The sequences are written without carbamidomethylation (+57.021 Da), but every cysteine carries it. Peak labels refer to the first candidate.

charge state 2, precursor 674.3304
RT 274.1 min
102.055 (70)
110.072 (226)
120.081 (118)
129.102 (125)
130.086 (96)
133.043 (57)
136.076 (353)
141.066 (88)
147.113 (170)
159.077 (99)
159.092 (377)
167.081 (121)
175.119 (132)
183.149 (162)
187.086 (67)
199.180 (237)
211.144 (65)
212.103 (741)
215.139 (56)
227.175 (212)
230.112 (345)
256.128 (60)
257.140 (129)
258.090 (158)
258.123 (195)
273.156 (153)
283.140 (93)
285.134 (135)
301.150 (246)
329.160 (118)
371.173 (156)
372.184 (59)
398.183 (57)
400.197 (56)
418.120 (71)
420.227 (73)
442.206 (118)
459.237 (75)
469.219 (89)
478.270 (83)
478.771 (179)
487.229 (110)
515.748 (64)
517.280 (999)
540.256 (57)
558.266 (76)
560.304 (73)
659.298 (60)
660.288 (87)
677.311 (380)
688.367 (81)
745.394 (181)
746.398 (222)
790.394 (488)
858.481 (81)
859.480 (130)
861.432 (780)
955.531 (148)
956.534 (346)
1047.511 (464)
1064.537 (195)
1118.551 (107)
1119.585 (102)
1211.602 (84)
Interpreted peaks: y(1) +K at 147.113 | y(3) +CI at 420.227 | y(4) +P at 517.280 | y(5) +C at 677.311 | y(6) +L at 790.394 | y(7) +A at 861.432 | y(8) +W at 1047.511 | y(9) +A at 1118.551 | b(2) +AS at 159.077 | b(3) +A at 230.112 | b(4) +A at 301.150 | b(5) +W at 487.229 | b(6) +A at 558.266 | y(1)-H2O at 129.102 | y(1)-NH3 at 130.086 | y(5)-NH3 at 660.288 | y(8)-NH3^2+ at 515.748 | b(2)-H2O at 141.066 | b(3)-H2O at 212.103 | b(4)-H2O at 283.140 | b(5)-H2O at 469.219 | b(6)-H2O at 540.256 | a(4) at 273.156 | a(5) at 459.237 | int CP at 258.090 | int AW at 258.123 | int AAW at 329.160 | int LCP at 371.173 | int AAWA at 400.197 | int CPC at 418.120 | imm C(cam) at 133.043 | imm W at 159.092
Suggested sequence: ASAAWALCPCIK
Match probability: 99%
PTMs: only the fixed ones | Calculated monoisotopic mass: 1346.6475 Da | Explained intensity: 62% | Bonds covered: 9 of 11 | Protein match: Outer dynein arm-docking complex subunit 2 (ODAD2, Q5T2S8) | Protein positions: 856-867 | Taxon: Homo sapiens | Precursor neutral mass: 1346.646 Da | Residues the ladder does not order: A1-S2, C10-I11

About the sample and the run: The sample was taken from Homo sapiens. Sample conditions: material: ejaculated spermatozoa. Protein cleavage by trypsin. The fragmentation method was HCD.